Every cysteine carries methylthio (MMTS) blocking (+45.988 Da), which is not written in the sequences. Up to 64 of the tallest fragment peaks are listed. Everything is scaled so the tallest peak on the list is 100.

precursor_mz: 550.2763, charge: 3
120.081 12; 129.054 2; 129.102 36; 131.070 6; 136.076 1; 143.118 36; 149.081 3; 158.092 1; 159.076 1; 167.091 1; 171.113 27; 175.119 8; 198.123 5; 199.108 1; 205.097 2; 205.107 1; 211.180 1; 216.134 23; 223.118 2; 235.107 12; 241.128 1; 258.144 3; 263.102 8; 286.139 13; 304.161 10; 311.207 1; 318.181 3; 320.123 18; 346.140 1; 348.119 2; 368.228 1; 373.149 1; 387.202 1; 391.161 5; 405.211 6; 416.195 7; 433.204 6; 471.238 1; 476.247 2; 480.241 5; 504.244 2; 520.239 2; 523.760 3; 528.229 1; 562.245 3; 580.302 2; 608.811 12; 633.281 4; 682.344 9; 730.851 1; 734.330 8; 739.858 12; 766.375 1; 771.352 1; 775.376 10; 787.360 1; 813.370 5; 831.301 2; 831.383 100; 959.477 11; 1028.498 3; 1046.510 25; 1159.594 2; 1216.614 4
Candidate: VADFGLSKPTAEEER - near certain, 99%
PTMs: none | Molecular formula: C71H113N19O26 | Precursor mass error: -2.0 ppm | Bond coverage: 14 of 14 | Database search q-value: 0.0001 | Residues the ladder does not order: none
Peak annotations:
mz,ion
120.081,immonium F
143.118,a2
158.092,y1-NH3
171.113,b2
175.119,y1
198.123,internal SK-H2O
199.108,internal PT
205.097,internal FG
216.134,internal SK
235.107,internal DF-CO
258.144,a3
263.102,internal DF
286.139,b3
304.161,y2
318.181,internal FGL
320.123,internal DFG
391.161,internal ADFG
405.211,a4
416.195,y7++
433.204,b4
471.238,y8-H2O++
480.241,y8++
523.760,y9++
528.229,internal PTAEE
562.245,y4
580.302,y10++
608.811,b12++
633.281,y5
682.344,y12++
730.851,y13-H2O++
734.330,y6
739.858,y13++
766.375,y14-H2O++
775.376,y14++
813.370,y7-H2O
831.383,y7
959.477,y8
1028.498,y9-H2O
1046.510,y9
1159.594,y10
1216.614,b12

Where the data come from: The sample comes from Marchantia polymorpha. The digest was prepared with trypsin. Spectra were acquired by HCD fragmentation; the instrument was Orbitrap Exploris 480.